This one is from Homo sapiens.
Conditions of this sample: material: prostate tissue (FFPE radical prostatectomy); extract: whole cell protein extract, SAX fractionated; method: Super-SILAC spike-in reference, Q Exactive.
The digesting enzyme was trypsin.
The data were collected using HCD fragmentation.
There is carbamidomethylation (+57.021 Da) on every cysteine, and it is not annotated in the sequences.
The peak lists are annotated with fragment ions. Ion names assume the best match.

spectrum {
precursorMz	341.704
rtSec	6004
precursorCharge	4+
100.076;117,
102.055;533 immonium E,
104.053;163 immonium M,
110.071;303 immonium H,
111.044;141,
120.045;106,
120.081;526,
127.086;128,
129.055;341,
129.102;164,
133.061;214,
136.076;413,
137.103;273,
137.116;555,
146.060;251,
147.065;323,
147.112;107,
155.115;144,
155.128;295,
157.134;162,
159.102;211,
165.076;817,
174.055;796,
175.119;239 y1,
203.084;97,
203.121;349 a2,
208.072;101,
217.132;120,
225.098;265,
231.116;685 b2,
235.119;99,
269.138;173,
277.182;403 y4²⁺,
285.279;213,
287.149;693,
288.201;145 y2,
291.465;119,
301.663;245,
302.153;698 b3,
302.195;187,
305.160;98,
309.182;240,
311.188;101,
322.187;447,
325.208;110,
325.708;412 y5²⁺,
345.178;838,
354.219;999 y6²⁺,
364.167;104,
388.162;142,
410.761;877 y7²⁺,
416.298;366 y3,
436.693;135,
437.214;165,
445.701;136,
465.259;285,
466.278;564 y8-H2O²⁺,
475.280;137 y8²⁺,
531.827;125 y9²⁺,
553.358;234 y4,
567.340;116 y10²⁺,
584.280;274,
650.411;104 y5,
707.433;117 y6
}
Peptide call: VMALELGPHKIR - very strong, 99%
Share of listed intensity explained: 40%; Species: Homo sapiens; Neutral mass: 1362.787 Da; Residues whose order the peaks leave open: V1-M2